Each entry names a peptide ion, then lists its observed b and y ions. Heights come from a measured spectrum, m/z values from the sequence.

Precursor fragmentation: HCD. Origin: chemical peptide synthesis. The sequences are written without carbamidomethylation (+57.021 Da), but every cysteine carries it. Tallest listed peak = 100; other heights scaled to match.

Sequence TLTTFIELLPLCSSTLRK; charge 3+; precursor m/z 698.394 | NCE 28
147.113:5 <y1>
215.139:51 <b2>
303.214:2 <y2>
316.187:11 <b3>
417.234:1 <b4>
531.292:43 <y9++>
564.303:4 <b5>
587.834:13 <y10++>
644.376:14 <y11++>
677.387:4 <b6>
691.410:7 <y6>
708.898:33 <y12++>
765.440:48 <y13++>
806.429:3 <b7>
838.974:37 <y14++>
851.440:11 <y7>
889.498:34 <y15++>
940.021:100 <y16++>
964.524:4 <y8>
996.564:3 <y17++>
1061.577:85 <y9>
1174.661:14 <y10>
1287.745:5 <y11>
1416.788:4 <y12>

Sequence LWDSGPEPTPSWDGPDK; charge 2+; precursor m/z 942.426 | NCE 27
147.113:10 <y1>
300.171:38 <b2>
359.193:10 <y3>
415.198:27 <b3>
416.214:43 <y4>
502.230:12 <b4>
531.241:31 <y5>
559.251:13 <b5>
663.304:16 <y12++>
691.815:8 <y13++>
717.320:12 <y6>
735.331:15 <y14++>
785.346:20 <b7>
792.844:9 <y15++>
885.884:10 <y16++>
901.405:72 <y8>
983.447:20 <b9>
1002.453:7 <y9>
1099.505:100 <y10>
1228.548:5 <y11>
1325.601:63 <y12>
1382.622:39 <y13>
1468.638:6 <b13>
1469.654:30 <y14>
1584.681:34 <y15>

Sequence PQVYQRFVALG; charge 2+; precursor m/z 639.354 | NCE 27
189.123:16 <y2>
226.119:82 <b2>
260.160:7 <y3>
325.187:30 <b3>
386.709:6 <b6++>
460.243:31 <b7++>
488.250:5 <b4>
509.777:45 <b8++>
545.296:100 <b9++>
590.827:1 <y10++>
601.838:26 <b10++>
616.309:1 <b5>
662.398:6 <y6>
772.410:4 <b6>
790.457:11 <y7>
919.478:5 <b7>
953.520:39 <y8>
1018.547:12 <b8>
1052.589:51 <y9>
1089.584:20 <b9>
1180.647:10 <y10>

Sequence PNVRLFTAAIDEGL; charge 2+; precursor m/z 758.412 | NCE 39
132.102:44 <y1>
189.123:47 <y2>
212.103:25 <b2>
311.171:8 <b3>
318.166:3 <y3>
414.740:24 <b7++>
450.259:41 <b8++>
467.272:27 <b4>
485.777:13 <b9++>
580.357:10 <b5>
599.833:2 <b11++>
727.425:16 <b6>
828.473:20 <b7>
899.510:53 <b8>
970.547:100 <b9>
1083.631:12 <b10>
1198.658:40 <b11>
1304.721:1 <y12>
1327.700:3 <b12>
1384.722:4 <b13>
1418.764:1 <y13>

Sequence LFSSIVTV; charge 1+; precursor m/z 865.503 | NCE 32
219.134:33 <y2>
261.160:100 <b2>
318.202:12 <y3>
348.192:38 <b3>
435.224:62 <b4>
548.308:33 <b5>
647.376:18 <b6>
748.424:11 <b7>

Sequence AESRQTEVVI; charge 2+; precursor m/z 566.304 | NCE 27
132.102:11 <y1>
201.087:3 <b2>
231.170:24 <y2>
401.688:14 <b7++>
451.222:28 <b8++>
500.757:7 <b9++>
673.326:3 <b6>
802.369:35 <b7>
901.437:100 <b8>
931.521:2 <y8>
1000.506:30 <b9>

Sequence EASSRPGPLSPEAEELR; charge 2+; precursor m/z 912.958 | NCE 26
175.119:36 <y1>
288.203:79 <y2>
417.246:21 <y3>
531.252:54 <b5>
617.325:36 <y5>
647.836:25 <y12++>
812.918:11 <y15++>
843.421:18 <y7>
848.437:100 <y16++>
895.463:46 <b9>
930.453:18 <y8>
982.495:11 <b10>
1140.589:11 <y10>
1208.591:32 <b12>
1294.664:64 <y12>
1408.670:18 <b14>
1537.713:50 <b15>
1650.797:21 <b16>